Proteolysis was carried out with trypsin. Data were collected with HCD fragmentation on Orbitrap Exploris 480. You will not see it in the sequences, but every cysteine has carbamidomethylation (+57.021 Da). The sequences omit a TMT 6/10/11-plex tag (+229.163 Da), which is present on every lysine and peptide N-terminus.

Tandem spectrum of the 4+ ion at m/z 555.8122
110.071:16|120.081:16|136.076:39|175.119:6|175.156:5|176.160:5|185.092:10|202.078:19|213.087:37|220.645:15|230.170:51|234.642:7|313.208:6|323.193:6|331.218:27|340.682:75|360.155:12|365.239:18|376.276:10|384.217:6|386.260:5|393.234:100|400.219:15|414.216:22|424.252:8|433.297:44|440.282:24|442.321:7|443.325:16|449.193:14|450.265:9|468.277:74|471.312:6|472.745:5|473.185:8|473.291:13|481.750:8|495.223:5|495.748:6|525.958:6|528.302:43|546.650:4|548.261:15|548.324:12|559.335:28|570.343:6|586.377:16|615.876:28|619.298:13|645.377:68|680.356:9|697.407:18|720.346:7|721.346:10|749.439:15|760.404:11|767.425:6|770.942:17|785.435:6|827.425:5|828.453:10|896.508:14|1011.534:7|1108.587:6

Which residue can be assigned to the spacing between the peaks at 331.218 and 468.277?
The peaks are 137.059 apart, matching histidine (H) with residue mass 137.059.

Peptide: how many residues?
Number of residues: 13.

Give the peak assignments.
340.682	b4²⁺
468.277	b2
645.377	y4
230.170	tag ion
433.297	y2
136.076	imm. Y
213.087	int PD
559.335	y6²⁺
615.876	y7²⁺
331.218	b1
440.282	a2
414.216	b5²⁺
697.407	y8²⁺
770.942	y9²⁺
586.377	int LKD
110.071	imm. H
120.081	imm. F
749.439	int YLKD
473.291	int KD
548.324	y3
360.155	int PDF
760.404	y5
185.092	int PD-CO
376.276	y1
828.453	y10²⁺
680.356	b4
450.265	b2-H2O
234.642	b2²⁺
495.748	b6²⁺
525.958	b9³⁺
323.193	y4²⁺
570.343	int KDP
827.425	b5

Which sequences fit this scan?
1. THPDFYLKDPDGK (99%)

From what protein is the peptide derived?
Alpha-glucosidase C-terminal domain-containing protein (CRDW_13890, A0ABM8K502, Chryseobacterium gambrini), residues 142 to 154 (shared; other genes: 2).

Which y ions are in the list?
y1, y2, y3, y4, y5, y6, y7, y8, y9 and y10.

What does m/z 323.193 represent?
Identity of m/z 323.193: y4²⁺ - the last 4 residues (PDGK), charge 2+.